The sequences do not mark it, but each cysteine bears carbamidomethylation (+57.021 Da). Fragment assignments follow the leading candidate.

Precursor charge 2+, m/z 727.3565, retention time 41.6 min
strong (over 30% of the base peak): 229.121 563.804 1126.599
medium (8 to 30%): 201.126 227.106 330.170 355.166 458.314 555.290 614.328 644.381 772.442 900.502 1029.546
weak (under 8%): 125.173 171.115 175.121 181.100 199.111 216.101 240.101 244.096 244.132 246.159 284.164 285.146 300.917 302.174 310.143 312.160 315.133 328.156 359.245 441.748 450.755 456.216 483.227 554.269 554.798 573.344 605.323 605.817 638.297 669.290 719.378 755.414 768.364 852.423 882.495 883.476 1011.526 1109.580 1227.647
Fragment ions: none made
Shortlist: unidentified

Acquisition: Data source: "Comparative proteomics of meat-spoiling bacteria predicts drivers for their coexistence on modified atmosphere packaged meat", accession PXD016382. Conditions of this sample: material: bacterial cells; medium: meat simulation medium; time: exponential growth phase. Proteins were subjected to digestion with trypsin. Instrument: Q Exactive HF-X (fragmentation by HCD).